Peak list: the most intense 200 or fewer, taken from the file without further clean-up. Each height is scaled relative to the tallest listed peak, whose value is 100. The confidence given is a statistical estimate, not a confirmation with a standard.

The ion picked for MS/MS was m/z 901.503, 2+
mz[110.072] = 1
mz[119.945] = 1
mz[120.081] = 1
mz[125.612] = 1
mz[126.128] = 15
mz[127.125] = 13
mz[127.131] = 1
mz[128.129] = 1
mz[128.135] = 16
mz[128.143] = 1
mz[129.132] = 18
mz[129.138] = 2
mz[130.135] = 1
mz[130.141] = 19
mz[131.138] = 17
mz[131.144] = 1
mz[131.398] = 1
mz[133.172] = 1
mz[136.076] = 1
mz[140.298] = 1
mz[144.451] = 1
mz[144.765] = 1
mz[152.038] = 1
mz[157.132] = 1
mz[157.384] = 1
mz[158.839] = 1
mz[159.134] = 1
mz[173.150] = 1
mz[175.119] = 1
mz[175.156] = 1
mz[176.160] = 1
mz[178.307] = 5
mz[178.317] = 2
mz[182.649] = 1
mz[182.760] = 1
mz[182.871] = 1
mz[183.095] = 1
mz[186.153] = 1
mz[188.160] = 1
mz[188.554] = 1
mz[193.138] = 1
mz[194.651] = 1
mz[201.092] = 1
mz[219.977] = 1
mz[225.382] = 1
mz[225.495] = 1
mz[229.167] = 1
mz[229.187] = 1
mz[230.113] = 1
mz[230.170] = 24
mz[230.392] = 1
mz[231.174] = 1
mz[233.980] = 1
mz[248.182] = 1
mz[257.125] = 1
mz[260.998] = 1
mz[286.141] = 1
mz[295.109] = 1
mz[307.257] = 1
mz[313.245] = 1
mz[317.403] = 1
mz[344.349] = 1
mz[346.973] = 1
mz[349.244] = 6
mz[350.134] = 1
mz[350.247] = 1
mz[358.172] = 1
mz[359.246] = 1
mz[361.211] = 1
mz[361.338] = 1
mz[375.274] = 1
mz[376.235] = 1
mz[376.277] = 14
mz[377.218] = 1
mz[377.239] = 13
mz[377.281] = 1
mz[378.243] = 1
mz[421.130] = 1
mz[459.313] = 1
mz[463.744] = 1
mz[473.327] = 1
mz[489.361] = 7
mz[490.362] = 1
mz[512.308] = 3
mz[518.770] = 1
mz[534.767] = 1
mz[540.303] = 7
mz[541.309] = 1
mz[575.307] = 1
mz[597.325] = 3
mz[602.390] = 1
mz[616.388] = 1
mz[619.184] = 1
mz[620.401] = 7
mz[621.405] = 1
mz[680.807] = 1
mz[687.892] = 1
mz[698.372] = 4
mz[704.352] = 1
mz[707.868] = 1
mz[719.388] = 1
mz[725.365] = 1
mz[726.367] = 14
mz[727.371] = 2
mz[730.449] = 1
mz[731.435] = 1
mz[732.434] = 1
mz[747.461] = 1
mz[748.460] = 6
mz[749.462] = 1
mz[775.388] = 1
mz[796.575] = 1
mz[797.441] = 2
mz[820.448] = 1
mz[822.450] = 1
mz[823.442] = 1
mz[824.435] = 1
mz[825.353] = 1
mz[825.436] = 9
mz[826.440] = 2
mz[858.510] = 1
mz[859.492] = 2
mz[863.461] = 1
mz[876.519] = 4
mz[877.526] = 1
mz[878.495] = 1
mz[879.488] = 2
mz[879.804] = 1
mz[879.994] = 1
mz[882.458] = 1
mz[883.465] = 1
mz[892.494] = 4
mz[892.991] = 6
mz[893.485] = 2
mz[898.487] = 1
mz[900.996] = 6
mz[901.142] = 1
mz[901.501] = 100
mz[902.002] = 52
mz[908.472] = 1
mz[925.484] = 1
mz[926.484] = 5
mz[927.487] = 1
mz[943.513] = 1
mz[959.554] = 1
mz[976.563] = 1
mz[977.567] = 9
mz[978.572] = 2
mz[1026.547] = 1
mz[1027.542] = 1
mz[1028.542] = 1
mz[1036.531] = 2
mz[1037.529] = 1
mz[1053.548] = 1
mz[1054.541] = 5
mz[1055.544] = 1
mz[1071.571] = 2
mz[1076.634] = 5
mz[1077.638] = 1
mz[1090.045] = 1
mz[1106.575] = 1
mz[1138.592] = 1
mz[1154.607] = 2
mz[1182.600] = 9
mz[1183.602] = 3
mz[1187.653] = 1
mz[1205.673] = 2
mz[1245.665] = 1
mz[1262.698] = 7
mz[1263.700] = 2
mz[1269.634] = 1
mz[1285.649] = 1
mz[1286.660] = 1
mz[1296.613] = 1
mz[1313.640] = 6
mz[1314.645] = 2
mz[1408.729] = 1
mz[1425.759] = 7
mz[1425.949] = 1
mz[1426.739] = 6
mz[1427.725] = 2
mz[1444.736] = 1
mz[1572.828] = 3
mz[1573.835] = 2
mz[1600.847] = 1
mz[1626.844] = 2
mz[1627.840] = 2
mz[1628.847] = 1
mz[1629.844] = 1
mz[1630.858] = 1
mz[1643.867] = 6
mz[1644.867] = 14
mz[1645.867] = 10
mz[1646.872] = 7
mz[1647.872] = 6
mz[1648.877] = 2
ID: (tmt)-FYGEVTQQMLK(tmt) - very high, 99%
Modifications: a TMT 6/10/11-plex tag on the N-terminus and a TMT 6/10/11-plex tag on K11 | Calculated monoisotopic mass: 1800.9850 Da | Source protein: Phosphoribulokinase, chloroplastic (At1g32060, P25697) | Residues: 343-353 | Measured neutral mass: 1800.991 Da | Residues the ladder does not order: none
Fragment assignments:
- imm(F), 120.081
- reporter ion, 126.128
- reporter ion, 127.125
- reporter ion, 127.131
- reporter ion, 128.129
- reporter ion, 128.135
- reporter ion, 128.143
- reporter ion, 129.132
- reporter ion, 129.138
- reporter ion, 130.135
- reporter ion, 130.141
- reporter ion, 131.138
- reporter ion, 131.144
- imm(Y), 136.076
- TQ internal, 230.113
- intact tag, 230.170
- intact tag 13C, 231.174
- QQ internal, 257.125
- GEV internal, 286.141
- a1, 349.244
- YGE internal, 350.134
- a1 13C, 350.247
- TQQ internal, 358.172
- y1-17, 359.246
- y1, 376.277
- b1, 377.239
- y1 13C, 377.281
- b1 13C, 378.243
- y2, 489.361
- y2 13C, 490.362
- a2, 512.308
- b2, 540.303
- b2 13C, 541.309
- b3, 597.325
- y3-18, 602.390
- y3, 620.401
- y3 13C, 621.405
- a4, 698.372
- b4, 726.367
- b4 13C, 727.371
- y4-18, 730.449
- y4-17, 731.435
- y4-17 13C, 732.434
- y4, 748.460
- y4 13C, 749.462
- a5, 797.441
- b5, 825.436
- b5 13C, 826.440
- y5-17, 859.492
- y5, 876.519
- y5 13C, 877.526
- p-18^2, 892.494
- p-17^2, 892.991
- p-17^2 13C, 893.485
- a6, 898.487
- p^2, 901.501
- p^2 13C, 902.002
- b6-18, 908.472
- b6, 926.484
- b6 13C, 927.487
- y6-18, 959.554
- y6, 977.567
- y6 13C, 978.572
- a7, 1026.547
- a7 13C, 1027.542
- b7-18, 1036.531
- b7-18 13C, 1037.529
- b7, 1054.541
- b7 13C, 1055.544
- y7, 1076.634
- y7 13C, 1077.638
- a8, 1154.607
- b8, 1182.600
- b8 13C, 1183.602
- y8, 1205.673
- y9-17, 1245.665
- y9, 1262.698
- y9 13C, 1263.700
- a9, 1285.649
- a9 13C, 1286.660
- b9-17, 1296.613
- b9, 1313.640
- b9 13C, 1314.645
- y10, 1425.759
- b10, 1426.739

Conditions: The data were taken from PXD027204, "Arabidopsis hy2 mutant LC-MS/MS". Sampled organism(s): Arabidopsis thaliana. Sample details: strain: Col-4; material: seedlings; genotype: wild type; medium: half-strength Murashige and Skoog, 1% sucrose, agar; fraction: 5. Protease for the digest: trypsin. Fragment spectra were generated by HCD and measured on Orbitrap Fusion Lumos.